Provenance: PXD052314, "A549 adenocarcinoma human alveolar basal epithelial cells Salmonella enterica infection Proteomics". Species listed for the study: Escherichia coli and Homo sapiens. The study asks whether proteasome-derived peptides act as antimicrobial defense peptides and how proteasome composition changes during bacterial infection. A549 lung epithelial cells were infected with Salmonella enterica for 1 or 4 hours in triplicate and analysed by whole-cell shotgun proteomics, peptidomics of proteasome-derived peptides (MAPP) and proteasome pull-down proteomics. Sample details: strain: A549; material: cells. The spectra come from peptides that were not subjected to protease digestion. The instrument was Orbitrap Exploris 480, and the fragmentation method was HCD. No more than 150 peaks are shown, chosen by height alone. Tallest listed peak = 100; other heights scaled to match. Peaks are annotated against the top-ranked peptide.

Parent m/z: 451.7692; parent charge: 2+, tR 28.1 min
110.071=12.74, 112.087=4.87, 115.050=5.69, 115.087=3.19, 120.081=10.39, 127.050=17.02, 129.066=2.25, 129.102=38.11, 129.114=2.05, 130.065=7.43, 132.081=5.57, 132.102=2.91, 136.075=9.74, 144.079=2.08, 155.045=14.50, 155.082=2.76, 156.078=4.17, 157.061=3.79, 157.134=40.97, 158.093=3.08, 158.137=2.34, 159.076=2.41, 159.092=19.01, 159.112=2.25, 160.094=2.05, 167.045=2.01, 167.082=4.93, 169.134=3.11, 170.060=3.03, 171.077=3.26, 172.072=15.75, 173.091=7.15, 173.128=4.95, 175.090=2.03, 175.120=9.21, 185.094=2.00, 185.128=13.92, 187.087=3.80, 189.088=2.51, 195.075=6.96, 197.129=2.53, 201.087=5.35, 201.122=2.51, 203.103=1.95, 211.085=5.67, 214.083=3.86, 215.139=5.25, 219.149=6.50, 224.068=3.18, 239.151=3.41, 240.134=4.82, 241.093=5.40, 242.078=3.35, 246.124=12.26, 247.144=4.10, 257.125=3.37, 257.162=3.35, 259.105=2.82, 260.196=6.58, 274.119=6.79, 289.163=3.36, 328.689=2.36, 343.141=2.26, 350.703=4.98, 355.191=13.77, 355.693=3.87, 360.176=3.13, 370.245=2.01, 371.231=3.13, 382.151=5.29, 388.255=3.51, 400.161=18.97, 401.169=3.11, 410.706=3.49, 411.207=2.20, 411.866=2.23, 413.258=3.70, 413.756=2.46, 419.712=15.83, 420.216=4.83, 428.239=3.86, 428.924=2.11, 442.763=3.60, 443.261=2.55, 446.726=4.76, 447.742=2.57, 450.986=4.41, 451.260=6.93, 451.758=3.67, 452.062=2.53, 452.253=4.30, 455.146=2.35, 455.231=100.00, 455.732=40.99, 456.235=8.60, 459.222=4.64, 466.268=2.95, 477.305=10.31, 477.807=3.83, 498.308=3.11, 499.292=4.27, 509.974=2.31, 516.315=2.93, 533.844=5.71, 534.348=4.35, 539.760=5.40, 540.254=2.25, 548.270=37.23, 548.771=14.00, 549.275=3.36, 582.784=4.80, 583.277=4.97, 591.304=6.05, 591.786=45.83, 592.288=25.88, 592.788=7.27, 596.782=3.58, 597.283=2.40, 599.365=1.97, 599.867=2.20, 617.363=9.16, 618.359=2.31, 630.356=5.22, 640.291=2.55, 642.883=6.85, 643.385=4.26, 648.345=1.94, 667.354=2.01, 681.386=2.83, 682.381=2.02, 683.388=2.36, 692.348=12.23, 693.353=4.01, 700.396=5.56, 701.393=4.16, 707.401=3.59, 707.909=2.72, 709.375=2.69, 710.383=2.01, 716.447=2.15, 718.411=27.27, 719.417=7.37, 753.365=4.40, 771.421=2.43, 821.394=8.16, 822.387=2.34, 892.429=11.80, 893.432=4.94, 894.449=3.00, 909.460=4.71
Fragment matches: y1 = 132.102, a2 = 157.134, a2 isotope = 158.137, b2 = 185.128, y2 = 260.196, y6-H2O 2+ = 350.703, y3-H2O = 370.245, y3-NH3 = 371.231, y3 = 388.255, precursor-H2O 2+ = 442.763, precursor-H2O 2+ isotope = 443.261, y4-NH3 = 499.292, y4 = 516.315, y5 = 617.363, y6-H2O = 700.396, y6-H2O isotope = 701.393, y6 = 718.411, y6 isotope = 719.417
Candidates:
#1 ALTTQQKL: secure
Mods: none
Molecular formula: C39H71N11O13
Backbone bonds with an ion: 6 of 7
Species: Homo sapiens
Stretches of unproven order: A1-L2